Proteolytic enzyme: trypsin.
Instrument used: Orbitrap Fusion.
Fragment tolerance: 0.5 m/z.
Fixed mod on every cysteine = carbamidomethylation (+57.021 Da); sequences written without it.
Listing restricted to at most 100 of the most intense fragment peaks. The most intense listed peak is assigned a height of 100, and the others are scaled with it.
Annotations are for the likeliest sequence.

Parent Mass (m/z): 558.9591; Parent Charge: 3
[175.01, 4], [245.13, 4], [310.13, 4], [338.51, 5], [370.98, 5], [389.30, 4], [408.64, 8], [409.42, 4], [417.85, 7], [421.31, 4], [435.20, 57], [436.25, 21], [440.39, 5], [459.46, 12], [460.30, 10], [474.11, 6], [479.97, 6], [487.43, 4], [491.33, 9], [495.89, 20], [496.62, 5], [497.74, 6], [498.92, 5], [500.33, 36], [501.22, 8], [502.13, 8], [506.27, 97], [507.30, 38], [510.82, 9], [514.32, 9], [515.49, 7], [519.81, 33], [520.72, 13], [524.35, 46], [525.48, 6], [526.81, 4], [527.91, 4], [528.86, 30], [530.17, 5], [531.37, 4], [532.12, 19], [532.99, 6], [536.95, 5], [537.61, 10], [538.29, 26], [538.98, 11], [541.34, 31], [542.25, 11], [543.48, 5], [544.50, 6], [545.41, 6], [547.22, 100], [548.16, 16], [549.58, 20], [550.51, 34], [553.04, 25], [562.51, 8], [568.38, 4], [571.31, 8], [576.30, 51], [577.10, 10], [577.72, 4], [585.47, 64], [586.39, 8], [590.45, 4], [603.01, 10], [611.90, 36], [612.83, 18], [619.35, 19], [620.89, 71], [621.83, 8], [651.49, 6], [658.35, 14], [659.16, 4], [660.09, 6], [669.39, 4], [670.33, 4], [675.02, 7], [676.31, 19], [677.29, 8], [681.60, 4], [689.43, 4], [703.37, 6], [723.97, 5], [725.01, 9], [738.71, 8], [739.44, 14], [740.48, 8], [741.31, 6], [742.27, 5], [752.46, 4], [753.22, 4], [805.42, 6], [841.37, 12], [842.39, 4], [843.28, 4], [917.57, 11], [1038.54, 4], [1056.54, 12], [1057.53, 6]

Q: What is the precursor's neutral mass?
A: Take the m/z, subtract 1.00728, multiply what remains by 3, and you get 1673.855 Da.

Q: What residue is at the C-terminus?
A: R, arginine.

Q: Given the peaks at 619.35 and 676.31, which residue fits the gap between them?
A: Here the gap is 56.96, a match for glycine (G) with its residue mass of 57.02.

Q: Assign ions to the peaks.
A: 175.01 y1, 310.13 b3, 417.85 y8 2+, 421.31 b8 2+, 435.20 y3, 436.25 y3 isotope, 459.46 y9-H2O 2+, 491.33 b10-H2O 2+, 500.33 b10 2+, 506.27 y4, 507.30 y4 isotope, 519.81 b11-H2O 2+, 528.86 b11 2+, 576.30 b12-H2O 2+, 585.47 b12 2+, 611.90 b13-H2O 2+, 619.35 y5, 620.89 b13 2+, 658.35 y6-H2O, 659.16 y6-H2O isotope, 676.31 y6, 677.29 y6 isotope, 841.37 b8, 842.39 b8 isotope, 1056.54 b11, 1057.53 b11 isotope

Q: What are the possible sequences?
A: ATHIM[+15.9949]VATGTGIAPYR
Confidence: very strong

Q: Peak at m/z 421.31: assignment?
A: For m/z 421.31, the assignment is b8 2+: the first 8 residues (ATHIMVAT), charge 2+.

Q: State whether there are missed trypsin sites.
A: Zero missed sites.